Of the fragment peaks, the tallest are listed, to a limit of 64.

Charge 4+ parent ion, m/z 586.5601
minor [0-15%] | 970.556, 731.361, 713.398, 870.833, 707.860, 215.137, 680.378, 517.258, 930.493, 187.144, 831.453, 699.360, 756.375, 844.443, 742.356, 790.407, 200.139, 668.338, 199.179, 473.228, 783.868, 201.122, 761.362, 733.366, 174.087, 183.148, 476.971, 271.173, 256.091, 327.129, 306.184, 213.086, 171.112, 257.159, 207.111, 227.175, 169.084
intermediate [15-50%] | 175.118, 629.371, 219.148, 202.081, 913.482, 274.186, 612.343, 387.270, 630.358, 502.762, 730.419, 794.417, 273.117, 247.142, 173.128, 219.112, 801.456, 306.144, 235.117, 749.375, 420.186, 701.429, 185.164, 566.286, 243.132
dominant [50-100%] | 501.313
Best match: NSAFVFVKPHANTEATQNLVR
ID confidence: 99%
Chemical formula: C104H163N31O31
Calculated mass: 2342.2131 Da
Precursor mass error: -0.8 ppm
Matched intensity: 50%
Backbone bonds with an ion: 11 of 20
Precursor neutral mass: 2342.211 Da
Residues whose order the peaks leave open: N1-S2, V5-T13
Labelled peaks: 174.087 = a2, 175.118 = y1, 202.081 = b2, 219.112 = int(AF), 219.148 = int(FV-CO), 235.117 = int(PH), 247.142 = int(FV), 256.091 = b3-NH3, 257.159 = y2-NH3, 273.117 = b3, 274.186 = y2, 306.144 = int(SAF), 387.270 = y3, 420.186 = b4, 501.313 = y4, 612.343 = y5-NH3, 629.371 = y5, 668.338 = y12-H2O 2+, 713.398 = y6-NH3, 730.419 = y6, 801.456 = y7, 930.493 = y8

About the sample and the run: The sample: organism: bacterioplankton community (unclassified bacteria); material: seawater, 0.2-3 µm filter fraction (free-living bacteria); setting: coastal North Sea, 1 m depth, spring phytoplankton bloom; time: sampling day 7; time of day: 9 pm (late); fraction: gel slice 19. Digestion of the proteins employed trypsin. Spectra were acquired by HCD fragmentation; the instrument was Q Exactive.